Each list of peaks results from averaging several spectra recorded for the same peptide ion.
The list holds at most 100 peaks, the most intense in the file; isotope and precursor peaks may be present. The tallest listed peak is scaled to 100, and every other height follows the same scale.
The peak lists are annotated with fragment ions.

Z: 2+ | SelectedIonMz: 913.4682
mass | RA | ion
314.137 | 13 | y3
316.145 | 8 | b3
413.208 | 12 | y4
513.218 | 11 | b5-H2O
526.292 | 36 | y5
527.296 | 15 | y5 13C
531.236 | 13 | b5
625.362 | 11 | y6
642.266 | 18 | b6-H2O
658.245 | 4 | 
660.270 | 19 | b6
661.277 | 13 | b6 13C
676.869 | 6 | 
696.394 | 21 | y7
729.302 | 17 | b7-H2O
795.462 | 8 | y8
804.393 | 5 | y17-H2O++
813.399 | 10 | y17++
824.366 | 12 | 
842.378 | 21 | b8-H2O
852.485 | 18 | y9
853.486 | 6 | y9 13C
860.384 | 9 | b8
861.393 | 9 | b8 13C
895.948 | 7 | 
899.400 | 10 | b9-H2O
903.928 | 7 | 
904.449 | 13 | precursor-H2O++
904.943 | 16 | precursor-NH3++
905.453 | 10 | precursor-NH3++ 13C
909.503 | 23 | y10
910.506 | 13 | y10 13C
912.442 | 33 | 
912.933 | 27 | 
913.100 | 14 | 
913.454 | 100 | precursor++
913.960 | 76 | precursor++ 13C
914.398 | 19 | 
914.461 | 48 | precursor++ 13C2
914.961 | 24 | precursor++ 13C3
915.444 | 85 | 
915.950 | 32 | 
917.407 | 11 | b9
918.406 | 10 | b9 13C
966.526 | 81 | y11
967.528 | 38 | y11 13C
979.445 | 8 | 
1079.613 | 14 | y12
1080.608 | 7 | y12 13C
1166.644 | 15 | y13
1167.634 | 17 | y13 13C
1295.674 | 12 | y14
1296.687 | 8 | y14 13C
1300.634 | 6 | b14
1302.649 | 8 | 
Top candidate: TVDSQESLGGGVAVLVTGH (0.99)
Calculated mass: 1824.9218 Da

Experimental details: Derived from Zea mays. The fragmentation method was CID.